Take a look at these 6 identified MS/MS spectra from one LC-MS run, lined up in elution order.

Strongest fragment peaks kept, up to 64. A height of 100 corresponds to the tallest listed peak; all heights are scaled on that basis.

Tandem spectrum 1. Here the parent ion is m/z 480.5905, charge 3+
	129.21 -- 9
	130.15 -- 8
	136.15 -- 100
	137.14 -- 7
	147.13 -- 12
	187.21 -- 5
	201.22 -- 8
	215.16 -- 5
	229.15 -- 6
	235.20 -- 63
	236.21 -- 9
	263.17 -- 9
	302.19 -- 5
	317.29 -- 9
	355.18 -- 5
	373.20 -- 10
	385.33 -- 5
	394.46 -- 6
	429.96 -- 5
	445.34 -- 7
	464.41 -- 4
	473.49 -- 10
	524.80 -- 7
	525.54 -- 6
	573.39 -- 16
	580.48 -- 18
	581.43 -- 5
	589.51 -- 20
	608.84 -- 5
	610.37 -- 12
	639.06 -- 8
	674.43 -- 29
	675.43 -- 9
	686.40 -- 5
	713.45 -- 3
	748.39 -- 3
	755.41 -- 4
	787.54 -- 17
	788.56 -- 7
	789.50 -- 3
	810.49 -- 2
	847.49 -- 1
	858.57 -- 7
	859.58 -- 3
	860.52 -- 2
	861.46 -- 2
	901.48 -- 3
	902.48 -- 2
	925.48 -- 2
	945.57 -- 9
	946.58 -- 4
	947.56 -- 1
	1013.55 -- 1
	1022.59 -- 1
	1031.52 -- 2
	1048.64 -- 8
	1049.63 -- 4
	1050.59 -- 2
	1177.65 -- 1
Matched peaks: 147.13 y1, 317.29 y3, 445.34 y4, 573.39 y5, 674.43 y6, 787.54 y7, 394.46 y7²⁺, 858.57 y8, 429.96 y8²⁺, 945.57 y9, 473.49 y9²⁺, 1048.64 y10, 524.80 y10²⁺, 1177.65 y11, 589.51 y11²⁺, 639.06 y12²⁺, 263.17 b2, 129.21 y1-H2O, 385.33 y7-H2O²⁺, 464.41 y9-H2O²⁺, 580.48 y11-H2O²⁺, 748.39 b7-H2O, 235.20 a2, 136.15 immonium Y, 675.43 y6 iso1, 788.56 y7 iso1, 859.58 y8 iso1, 946.58 y9 iso1, 1049.63 y10 iso1
Peptide: YVECSALTQKGLK (prob. 0.90)
Observed mass: 1438.750 Da

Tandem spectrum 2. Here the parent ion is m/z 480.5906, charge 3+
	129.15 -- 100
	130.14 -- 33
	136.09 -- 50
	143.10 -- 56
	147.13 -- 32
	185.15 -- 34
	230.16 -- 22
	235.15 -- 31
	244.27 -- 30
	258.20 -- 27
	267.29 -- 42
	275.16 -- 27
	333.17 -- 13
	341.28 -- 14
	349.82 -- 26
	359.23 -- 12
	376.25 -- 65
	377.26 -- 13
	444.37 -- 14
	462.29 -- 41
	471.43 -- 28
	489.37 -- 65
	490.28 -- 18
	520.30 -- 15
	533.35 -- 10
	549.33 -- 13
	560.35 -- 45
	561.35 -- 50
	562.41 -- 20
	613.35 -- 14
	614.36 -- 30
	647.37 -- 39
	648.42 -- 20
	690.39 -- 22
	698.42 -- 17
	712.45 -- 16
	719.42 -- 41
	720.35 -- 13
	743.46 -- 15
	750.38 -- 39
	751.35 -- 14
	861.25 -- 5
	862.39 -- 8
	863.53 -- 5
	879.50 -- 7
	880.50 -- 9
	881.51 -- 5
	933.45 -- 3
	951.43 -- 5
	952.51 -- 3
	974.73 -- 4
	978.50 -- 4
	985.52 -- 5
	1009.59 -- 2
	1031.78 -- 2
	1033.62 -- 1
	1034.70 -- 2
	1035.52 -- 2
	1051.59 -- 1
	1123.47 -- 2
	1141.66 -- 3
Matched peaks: 147.13 y1, 275.16 y2, 376.25 y3, 489.37 y4, 560.35 y5, 750.38 y7, 879.50 y8, 978.50 y9, 1141.66 y10, 462.29 b4, 561.35 b5, 690.39 b6, 880.50 b8, 951.43 b9, 129.15 y1-H2O, 258.20 y2-NH3, 359.23 y3-NH3, 444.37 b4-H2O, 933.45 b9-H2O, 143.10 a2, 647.37 y6 or b12²⁺, 862.39 b8-H2O or y8-NH3, 136.09 immonium Y, 377.26 y3 iso1, 490.28 y4 iso1, 562.41 b5 iso1, 751.35 y7 iso1, 881.51 b8 iso1, 952.51 b9 iso1
Peptide: AVKYVECSALTQK (prob. 0.90)
Protein: Cell division control protein 42 homolog (CDC42, P60953) | Taxon: Homo sapiens | Observed mass: 1438.750 Da

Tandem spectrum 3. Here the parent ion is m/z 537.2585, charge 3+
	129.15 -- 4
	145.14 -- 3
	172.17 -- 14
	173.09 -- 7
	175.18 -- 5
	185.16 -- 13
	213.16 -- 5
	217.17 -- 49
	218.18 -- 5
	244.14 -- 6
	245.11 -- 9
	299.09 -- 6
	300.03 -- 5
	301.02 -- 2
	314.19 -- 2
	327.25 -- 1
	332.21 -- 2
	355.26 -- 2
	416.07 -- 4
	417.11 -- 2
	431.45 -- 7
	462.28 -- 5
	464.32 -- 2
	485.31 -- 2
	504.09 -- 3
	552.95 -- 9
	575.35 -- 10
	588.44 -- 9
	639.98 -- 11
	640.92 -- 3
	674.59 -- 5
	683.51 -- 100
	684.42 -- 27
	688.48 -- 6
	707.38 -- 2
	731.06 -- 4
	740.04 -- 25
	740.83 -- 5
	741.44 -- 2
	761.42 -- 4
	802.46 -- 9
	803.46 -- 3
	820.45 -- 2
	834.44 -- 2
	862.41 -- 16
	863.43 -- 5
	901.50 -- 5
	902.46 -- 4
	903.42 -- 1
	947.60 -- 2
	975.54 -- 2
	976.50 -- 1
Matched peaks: 175.18 y1, 431.45 y7²⁺, 552.95 y10²⁺, 588.44 y11²⁺, 639.98 y12²⁺, 683.51 y13²⁺, 740.04 y14²⁺, 245.11 b2, 332.21 b3, 575.35 y5-NH3, 314.19 b3-H2O, 217.17 a2
Peptide: MLSCAGADRLQTGMR (prob. 0.90)
Observed mass: 1608.754 Da

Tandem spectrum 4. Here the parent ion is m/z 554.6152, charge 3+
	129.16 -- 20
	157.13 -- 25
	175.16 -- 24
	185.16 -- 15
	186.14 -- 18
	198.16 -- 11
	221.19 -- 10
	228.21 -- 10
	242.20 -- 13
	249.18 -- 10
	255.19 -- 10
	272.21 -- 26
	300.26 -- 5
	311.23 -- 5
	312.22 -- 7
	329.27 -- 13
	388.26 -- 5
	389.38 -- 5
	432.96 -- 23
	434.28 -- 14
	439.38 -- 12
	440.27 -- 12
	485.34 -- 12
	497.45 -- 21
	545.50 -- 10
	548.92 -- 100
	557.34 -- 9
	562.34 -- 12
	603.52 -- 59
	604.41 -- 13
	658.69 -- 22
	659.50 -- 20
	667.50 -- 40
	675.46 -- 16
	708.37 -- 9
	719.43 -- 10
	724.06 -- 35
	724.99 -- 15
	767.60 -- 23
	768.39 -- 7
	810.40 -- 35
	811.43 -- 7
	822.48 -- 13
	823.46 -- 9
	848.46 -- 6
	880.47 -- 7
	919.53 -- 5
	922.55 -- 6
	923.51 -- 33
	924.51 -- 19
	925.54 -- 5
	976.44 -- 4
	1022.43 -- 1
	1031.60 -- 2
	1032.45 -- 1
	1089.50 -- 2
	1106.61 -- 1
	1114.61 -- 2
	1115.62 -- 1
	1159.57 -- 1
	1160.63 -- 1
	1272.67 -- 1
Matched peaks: 175.16 y1, 432.96 y7²⁺, 497.45 y8²⁺, 1106.61 y9, 603.52 y10²⁺, 667.50 y11²⁺, 724.06 y12²⁺, 767.60 y13²⁺, 329.27 b3, 157.13 y1-H2O, 272.21 y2-H2O, 557.34 y4-H2O, 976.44 y8-NH3, 198.16 b2-H2O, 311.23 b3-H2O, 312.22 b3-NH3, 440.27 b4-NH3, 434.28 b8-H2O²⁺, 548.92 precursor-H2O³⁺
Peptide: QSLQVIESAMERDR (prob. 0.99)
Formula: C67H116N22O25S | Protein: ATP-dependent Clp protease proteolytic subunit, mitochondrial (CLPP, Q16740) | Taxon: Homo sapiens | Observed mass: 1660.824 Da

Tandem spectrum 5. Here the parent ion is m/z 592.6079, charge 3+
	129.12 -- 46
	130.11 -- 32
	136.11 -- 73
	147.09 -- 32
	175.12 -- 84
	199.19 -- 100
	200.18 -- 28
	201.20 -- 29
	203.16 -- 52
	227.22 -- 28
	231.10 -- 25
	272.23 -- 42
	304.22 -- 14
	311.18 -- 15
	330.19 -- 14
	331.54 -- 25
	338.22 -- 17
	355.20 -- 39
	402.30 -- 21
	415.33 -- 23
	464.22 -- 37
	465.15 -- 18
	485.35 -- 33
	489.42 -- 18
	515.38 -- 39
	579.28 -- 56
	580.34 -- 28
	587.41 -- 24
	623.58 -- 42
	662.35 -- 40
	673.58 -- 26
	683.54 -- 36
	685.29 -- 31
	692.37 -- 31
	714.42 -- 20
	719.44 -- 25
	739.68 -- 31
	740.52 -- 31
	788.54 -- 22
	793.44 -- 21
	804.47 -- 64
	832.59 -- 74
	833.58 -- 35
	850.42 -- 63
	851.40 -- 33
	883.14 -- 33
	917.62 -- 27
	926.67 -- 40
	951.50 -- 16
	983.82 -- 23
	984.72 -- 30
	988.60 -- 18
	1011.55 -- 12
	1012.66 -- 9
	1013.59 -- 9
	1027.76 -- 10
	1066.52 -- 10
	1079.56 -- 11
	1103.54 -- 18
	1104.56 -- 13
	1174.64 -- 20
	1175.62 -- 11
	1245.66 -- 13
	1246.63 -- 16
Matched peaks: 175.12 y1, 464.22 y3, 579.28 y4, 692.37 y5, 793.44 y6, 850.42 y7, 951.50 y8, 402.30 b4, 515.38 b5, 662.35 b6, 1066.52 b10-H2O, 136.11 immonium Y, 580.34 y4 iso1, 851.40 y7 iso1
Peptide: KGTDIM[+15.9949]YTGTLDCWR (prob. 0.90)
Protein: ADP/ATP translocase 2 (SLC25A5, P05141) | Taxon: Homo sapiens | Observed mass: 1774.802 Da

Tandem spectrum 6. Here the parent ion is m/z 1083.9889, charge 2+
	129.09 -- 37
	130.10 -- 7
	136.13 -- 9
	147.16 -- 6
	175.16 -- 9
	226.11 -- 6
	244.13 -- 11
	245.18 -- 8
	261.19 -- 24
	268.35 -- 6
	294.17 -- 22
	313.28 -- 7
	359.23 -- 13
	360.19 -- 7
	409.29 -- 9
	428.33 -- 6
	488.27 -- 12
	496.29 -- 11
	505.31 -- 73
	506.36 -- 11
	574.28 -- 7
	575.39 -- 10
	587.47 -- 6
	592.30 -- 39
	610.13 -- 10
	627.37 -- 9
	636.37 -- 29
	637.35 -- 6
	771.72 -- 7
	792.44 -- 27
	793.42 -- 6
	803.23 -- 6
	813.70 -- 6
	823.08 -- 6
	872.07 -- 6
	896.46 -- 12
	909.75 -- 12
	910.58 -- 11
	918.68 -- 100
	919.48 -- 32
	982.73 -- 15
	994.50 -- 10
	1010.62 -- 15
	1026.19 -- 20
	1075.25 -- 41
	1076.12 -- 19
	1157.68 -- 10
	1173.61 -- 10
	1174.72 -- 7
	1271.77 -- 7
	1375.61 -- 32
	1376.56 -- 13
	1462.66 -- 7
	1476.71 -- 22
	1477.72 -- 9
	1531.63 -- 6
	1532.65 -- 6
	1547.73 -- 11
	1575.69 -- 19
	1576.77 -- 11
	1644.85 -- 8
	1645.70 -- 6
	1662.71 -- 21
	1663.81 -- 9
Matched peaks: 147.16 y1, 261.19 y2, 505.31 y4, 592.30 y5, 792.44 y7, 994.50 y9, 1157.68 y10, 1271.77 y11, 1531.63 y13, 244.13 b2, 359.23 b3, 896.46 b7, 1173.61 b9, 587.47 b9²⁺, 1375.61 b11, 1462.66 b12, 1575.69 b13, 1662.71 b14, 129.09 y1-H2O, 488.27 y4-NH3, 574.28 y5-H2O, 575.39 y5-NH3, 627.37 y11-H2O²⁺, 226.11 b2-H2O, 1644.85 b14-H2O, 1547.73 a13, 636.37 b5 or y11²⁺, 1075.25 precursor-H2O²⁺, 136.13 immonium Y, 506.36 y4 iso1, 793.42 y7 iso1, 1174.72 b9 iso1, 1376.56 b11 iso1, 1532.65 y13 iso1, 1576.77 b13 iso1, 1663.81 b14 iso1
Peptide: SRDYNPYNYSDSISPFNK (prob. 0.99)
Formula: C96H135N25O33 | Protein: CLIP-associating protein 2 (CLASP2, O75122) | Taxon: Homo sapiens | Observed mass: 2165.963 Da

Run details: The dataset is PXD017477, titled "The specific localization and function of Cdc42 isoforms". Material from Homo sapiens was analysed. Conditions of this sample: strain: HEK; material: cell lysate; extract: GFP-Trap immunoprecipitation, on-bead trypsin/LysC digest; time: 2 days after transfection. Enzyme: trypsin. Instrument = Orbitrap Fusion; fragmentation = HCD. Fragment m/z values are accurate only to about 0.5.